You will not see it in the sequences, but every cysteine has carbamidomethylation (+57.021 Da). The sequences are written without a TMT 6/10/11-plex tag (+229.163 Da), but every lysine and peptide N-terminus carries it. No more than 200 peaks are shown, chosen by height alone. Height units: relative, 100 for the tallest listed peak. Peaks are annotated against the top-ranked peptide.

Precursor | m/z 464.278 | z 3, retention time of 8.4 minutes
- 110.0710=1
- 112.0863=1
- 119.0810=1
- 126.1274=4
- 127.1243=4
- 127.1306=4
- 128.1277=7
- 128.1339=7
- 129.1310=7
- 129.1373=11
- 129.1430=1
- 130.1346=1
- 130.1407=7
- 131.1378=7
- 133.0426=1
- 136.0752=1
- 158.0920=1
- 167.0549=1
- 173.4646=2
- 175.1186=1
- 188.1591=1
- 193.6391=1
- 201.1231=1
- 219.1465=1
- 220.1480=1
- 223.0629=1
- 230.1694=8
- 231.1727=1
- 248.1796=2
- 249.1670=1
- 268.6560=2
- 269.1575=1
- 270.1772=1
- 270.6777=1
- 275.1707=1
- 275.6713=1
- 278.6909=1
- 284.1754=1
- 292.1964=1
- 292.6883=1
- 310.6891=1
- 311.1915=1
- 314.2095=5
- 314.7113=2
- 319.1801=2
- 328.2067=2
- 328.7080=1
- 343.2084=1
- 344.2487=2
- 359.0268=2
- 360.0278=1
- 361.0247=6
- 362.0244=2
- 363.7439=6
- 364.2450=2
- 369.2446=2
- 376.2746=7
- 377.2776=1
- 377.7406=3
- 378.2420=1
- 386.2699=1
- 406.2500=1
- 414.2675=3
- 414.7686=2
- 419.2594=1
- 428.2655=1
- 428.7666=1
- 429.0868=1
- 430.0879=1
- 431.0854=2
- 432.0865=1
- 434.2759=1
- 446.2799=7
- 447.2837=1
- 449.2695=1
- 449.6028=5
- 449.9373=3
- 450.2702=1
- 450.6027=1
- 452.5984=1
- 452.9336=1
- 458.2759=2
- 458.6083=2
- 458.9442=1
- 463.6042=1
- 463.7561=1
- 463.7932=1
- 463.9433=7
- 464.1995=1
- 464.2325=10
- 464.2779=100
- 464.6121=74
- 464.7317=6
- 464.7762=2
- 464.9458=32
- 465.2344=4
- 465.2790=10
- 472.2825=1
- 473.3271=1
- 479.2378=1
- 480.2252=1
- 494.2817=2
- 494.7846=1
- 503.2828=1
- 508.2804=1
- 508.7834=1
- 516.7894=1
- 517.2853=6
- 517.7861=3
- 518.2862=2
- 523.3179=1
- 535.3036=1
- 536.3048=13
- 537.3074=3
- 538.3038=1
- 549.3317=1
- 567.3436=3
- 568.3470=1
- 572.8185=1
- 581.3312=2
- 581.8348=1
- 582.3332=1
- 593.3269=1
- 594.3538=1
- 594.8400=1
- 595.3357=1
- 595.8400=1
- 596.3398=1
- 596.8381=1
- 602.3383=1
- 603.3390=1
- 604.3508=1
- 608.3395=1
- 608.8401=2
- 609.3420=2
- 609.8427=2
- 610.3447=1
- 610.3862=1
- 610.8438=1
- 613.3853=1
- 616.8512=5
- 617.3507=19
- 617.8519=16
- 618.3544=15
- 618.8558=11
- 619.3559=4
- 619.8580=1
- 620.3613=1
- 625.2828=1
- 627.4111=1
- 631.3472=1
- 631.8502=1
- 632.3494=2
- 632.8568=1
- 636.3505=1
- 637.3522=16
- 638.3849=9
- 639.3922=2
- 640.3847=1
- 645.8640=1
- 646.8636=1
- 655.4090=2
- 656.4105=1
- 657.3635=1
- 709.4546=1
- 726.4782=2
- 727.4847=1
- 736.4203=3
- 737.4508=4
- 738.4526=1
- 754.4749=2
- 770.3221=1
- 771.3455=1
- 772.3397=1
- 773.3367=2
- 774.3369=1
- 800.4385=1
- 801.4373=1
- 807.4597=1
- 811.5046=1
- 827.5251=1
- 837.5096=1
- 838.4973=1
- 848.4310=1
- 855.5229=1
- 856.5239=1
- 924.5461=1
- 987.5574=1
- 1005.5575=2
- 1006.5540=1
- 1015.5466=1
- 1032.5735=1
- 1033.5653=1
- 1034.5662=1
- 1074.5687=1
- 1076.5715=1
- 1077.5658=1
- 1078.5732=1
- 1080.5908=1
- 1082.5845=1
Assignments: 376.2746 y1; 536.3048 y2; 268.6560 y2++; 637.3522 y3; 319.1801 y3++; 736.4203 y4; 807.4597 y5; 1005.5575 y7; 503.2828 y7++; 386.2699 b1; 193.6391 b1++; 292.6883 b3++; 655.4090 b4; 328.2067 b4++; 754.4749 b5; 377.7406 b5++; 855.5229 b6; 428.2655 b6++; 1015.5466 b7; 508.2804 b7++; 494.2817 y7-H2O++; 567.3436 b3-NH3; 284.1754 b3-NH3++; 638.3849 b4-NH3; 737.4508 b5-NH3; 837.5096 b6-H2O; 838.4973 b6-NH3; 419.2594 b6-H2O++; 627.4111 a4; 726.4782 a5; 827.5251 a6; 987.5574 a7; 458.2759 precursor-H2O+++; 464.2779 precursor+++; 112.0863 imm(R-NH3); 133.0426 imm(C(cam)); 230.1694 whole tag; 126.1274 tag reporter; 127.1243 tag reporter; 127.1306 tag reporter; 128.1277 tag reporter; 128.1339 tag reporter; 129.1310 tag reporter; 129.1373 tag reporter; 129.1430 tag reporter; 130.1346 tag reporter; 130.1407 tag reporter; 131.1378 tag reporter; 231.1727 whole tag isotope; 269.1575 y2++ isotope; 328.7080 b4++ isotope; 377.2776 y1 isotope; 378.2420 b5++ isotope; 428.7666 b6++ isotope; 458.6083 precursor-H2O+++ isotope; 458.9442 precursor-H2O+++ 2nd isotope; 464.6121 precursor+++ isotope; 464.9458 precursor+++ 2nd isotope; 465.2790 precursor+++ 3rd isotope; 494.7846 y7-H2O++ isotope; 508.7834 b7++ isotope; 537.3074 y2 isotope; 568.3470 b3-NH3 isotope; 639.3922 b4-NH3 isotope; 656.4105 b4 isotope; 727.4847 a5 isotope; 738.4526 b5-NH3 isotope; 856.5239 b6 isotope; 1006.5540 y7 isotope
Proposed peptide: RPTAVTCK
Probability correct: 99%
Theoretical neutral mass: 1389.8168 Da | Source protein: Aspartokinase (CTHT_0067780, G0SGW2) | Organism: Chaetomium thermophilum | Neutral mass: 1389.812 Da

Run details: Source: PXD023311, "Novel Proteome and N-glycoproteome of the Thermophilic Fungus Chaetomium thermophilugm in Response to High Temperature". Material from Thermochaetoides thermophila was analysed. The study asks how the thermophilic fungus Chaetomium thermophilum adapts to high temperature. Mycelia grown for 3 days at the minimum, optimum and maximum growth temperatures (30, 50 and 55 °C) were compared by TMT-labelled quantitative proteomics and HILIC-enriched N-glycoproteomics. Conditions of this sample: strain: CGMCC 3.17990; material: mycelium; medium: CCM medium; time: 3 days growth; temperature: 30, 50 and 55 °C mixed in one TMT set; fraction: 9. Digestion enzyme: trypsin. Acquisition details: instrument Q Exactive Plus, fragmentation HCD.